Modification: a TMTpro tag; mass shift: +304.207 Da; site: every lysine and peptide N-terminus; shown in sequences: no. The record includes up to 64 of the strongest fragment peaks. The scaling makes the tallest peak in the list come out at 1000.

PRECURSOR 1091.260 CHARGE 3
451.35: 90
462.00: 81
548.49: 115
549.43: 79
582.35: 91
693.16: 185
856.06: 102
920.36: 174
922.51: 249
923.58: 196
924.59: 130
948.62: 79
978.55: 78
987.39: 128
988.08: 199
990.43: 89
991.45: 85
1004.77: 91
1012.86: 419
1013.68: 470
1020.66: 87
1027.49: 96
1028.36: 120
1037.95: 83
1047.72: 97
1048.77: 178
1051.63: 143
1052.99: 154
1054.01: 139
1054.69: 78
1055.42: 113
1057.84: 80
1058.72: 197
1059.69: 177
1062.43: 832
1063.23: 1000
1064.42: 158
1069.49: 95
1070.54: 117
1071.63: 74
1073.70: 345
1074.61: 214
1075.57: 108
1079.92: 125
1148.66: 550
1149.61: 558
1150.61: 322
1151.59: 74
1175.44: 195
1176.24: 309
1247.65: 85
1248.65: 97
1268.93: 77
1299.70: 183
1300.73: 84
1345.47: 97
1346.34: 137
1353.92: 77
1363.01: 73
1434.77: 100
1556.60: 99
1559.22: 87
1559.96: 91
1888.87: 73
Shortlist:
#1 VLRPQVTAVAQQN(deam)QGEVPEPQDMK | outside chance, 35%
#2 VLRPQVTAVAQ(deam)QNQGEVPEPQDMK | outside chance, 25%
#3 VLRPQVTAVAQQ(deam)NQGEVPEPQDMK | outside chance, 25%
#4 something else | outside chance, 15%
Same sequence; the site is what is uncertain.
Protein: Cytoplasmic dynein 1 heavy chain 1 (DYNC1H1, Q14204)
Position in protein: 483-506
Neutral mass: 3270.758 Da
Peak annotations (best match):
451.35: 90 y1
462.00: 81 y5^2+
548.49: 115 none
549.43: 79 none
582.35: 91 y2
693.16: 185 none
856.06: 102 b13^2+
920.36: 174 b14^2+
922.51: 249 y5
923.58: 196 none
924.59: 130 none
948.62: 79 b15^2+
978.55: 78 none
987.39: 128 none
988.08: 199 none
990.43: 89 none
991.45: 85 none
1004.77: 91 none
1012.86: 419 b16^2+
1013.68: 470 none
1020.66: 87 none
1027.49: 96 none
1028.36: 120 none
1037.95: 83 none
1047.72: 97 none
1048.77: 178 none
1051.63: 143 y6
1052.99: 154 none
1054.01: 139 none
1054.69: 78 none
1055.42: 113 none
1057.84: 80 none
1058.72: 197 none
1059.69: 177 none
1062.43: 832 b17^2+
1063.23: 1000 none
1064.42: 158 none
1069.49: 95 none
1070.54: 117 none
1071.63: 74 none
1073.70: 345 none
1074.61: 214 none
1075.57: 108 none
1079.92: 125 none
1148.66: 550 y7
1149.61: 558 none
1150.61: 322 none
1151.59: 74 none
1175.44: 195 none
1176.24: 309 none
1247.65: 85 y8
1248.65: 97 none
1268.93: 77 b9
1299.70: 183 none
1300.73: 84 none
1345.47: 97 none
1346.34: 137 none
1353.92: 77 none
1363.01: 73 none
1434.77: 100 y23^2+
1556.60: 99 none
1559.22: 87 none
1559.96: 91 none
1888.87: 73 none

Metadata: The sample was obtained from Homo sapiens. Sample conditions: strain: HEK293T; material: cultured cells; extract: AHA-labelled newly synthesized proteins, streptavidin enrichment. Digestion of the proteins employed trypsin. Fragmentation was carried out by CID, with Orbitrap Fusion Lumos as the instrument. Fragment tolerance: 0.5 m/z.